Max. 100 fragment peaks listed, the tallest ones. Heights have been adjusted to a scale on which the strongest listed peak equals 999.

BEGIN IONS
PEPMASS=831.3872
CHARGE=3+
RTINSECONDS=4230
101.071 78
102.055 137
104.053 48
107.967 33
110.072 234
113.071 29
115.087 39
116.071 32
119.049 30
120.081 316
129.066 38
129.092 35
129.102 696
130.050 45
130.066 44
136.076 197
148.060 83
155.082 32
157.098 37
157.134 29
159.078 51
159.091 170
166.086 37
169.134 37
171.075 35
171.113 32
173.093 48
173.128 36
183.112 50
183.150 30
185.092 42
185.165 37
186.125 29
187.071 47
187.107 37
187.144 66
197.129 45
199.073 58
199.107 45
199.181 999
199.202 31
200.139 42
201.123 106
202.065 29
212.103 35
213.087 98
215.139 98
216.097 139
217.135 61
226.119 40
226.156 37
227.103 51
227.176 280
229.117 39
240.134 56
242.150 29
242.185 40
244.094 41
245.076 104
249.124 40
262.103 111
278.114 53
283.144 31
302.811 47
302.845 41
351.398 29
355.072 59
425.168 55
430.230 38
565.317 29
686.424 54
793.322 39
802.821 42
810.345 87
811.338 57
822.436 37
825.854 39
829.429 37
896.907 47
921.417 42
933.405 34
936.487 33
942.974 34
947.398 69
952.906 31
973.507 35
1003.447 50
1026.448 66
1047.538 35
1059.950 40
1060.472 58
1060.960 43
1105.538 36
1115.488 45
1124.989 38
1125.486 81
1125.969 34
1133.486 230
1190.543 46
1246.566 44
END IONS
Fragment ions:
ion	m/z
imm. E	102.06
imm. M	104.05
imm. H	110.07
imm. F	120.08
y1-H2O	130.05
imm. Y	136.08
y1	148.06
imm. W	159.09
IT-CO internal	187.14
IT-H2O internal	197.13
a2	199.18
IT internal	215.14
TN internal	216.10
b2	227.18
KI internal	242.19
y2-H2O	244.09
y2-NH3	245.08
TF internal	249.12
y2	262.10
YN internal	278.11
y3	425.17
y6-NH3	793.32
y6	810.35
y7	947.40
y8-H2O	1115.49
y17-NH3++	1124.99
y17-NH3++ isotope	1125.49
y8	1133.49
b10	1246.57
Leading candidate: IITNWDDMEKIWHHTFYNE [90%]
Bonds covered: 8 of 18; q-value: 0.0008; Source protein: Skeletal muscle alpha-actin (Q6TKP3); Location: 77-95; Precursor neutral mass: 2491.140 Da; Stretches of unproven order: T3-K10, H14-F16

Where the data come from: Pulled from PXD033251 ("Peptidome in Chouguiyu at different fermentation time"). This sample is of Siniperca chuatsi origin. Fish homogenised in 0.01 M HCl, ethanol precipitation of protein, desalting, lyophilisation, Oasis HLB and MCX cleanup; Easy-nLC 1200 C18 90 min gradient, Q Exactive HF-X positive mode, m/z 350-1500, data-dependent top-20 MS/MS. Conditions of this sample: material: fermented fish (Chouguiyu); treatment: spontaneous fermentation; time: 8 days fermentation; extract: peptide extract (0.01 M HCl, ethanol deproteinised). Undigested sample; no protease applied. Fragmented by HCD.